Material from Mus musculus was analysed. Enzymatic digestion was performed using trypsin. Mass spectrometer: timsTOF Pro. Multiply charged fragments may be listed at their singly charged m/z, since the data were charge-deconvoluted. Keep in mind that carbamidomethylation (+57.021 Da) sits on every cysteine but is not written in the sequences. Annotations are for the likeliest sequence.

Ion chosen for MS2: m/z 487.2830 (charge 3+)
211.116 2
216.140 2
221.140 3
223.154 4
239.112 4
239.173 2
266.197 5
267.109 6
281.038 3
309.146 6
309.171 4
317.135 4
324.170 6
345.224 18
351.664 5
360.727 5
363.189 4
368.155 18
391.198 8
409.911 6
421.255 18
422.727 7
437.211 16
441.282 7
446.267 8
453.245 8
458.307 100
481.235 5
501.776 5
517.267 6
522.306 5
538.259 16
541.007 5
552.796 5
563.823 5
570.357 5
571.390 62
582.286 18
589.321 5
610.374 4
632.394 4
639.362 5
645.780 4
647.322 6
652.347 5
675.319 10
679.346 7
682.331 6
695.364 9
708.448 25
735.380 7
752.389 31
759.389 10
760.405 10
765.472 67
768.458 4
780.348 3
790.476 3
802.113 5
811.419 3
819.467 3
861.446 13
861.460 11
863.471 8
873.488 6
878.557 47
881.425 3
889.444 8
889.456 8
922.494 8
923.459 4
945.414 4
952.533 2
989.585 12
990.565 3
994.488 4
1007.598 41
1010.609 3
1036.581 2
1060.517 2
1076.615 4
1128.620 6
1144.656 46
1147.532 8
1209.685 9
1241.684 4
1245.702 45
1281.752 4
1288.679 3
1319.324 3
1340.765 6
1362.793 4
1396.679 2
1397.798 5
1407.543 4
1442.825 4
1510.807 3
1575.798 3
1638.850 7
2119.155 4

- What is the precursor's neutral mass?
  1458.827 Da, obtained as 3 × (m/z − 1.00728).

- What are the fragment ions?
  - y3 +GLR, 345.224
- y4 +L, 458.307
- y5 +I, 571.390
- y6 +H, 708.448
- y7 +G, 765.472
- y8 +I, 878.557
- y9 +E, 1007.598
- y10 +H, 1144.656
- y11 +T, 1245.702
- b4, 453.245
- b5 +E, 582.286
- b6 +I, 695.364
- b7 +G, 752.389
- b8 +H, 889.456
- b9²⁺ +I, 501.776
- y4-NH3, 441.282
- y9-H2O, 989.585
- y9-NH3, 990.565
- y10-H2O²⁺, 563.823
- y12-H2O, 1340.765
- a8, 861.460
- int. TH, 239.112
- int. HE, 267.109
- int. THE, 368.155
- int. IGHI, 421.255
- int. HEIG, 437.211

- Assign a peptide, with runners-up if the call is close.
  TLTHEIGHILGLR
ID confidence: high

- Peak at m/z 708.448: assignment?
  m/z 708.448: y6, the last 6 residues (HILGLR), charge 1+.

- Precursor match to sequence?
  m/z calculated: 487.2842. Resulting error: -2.4 ppm.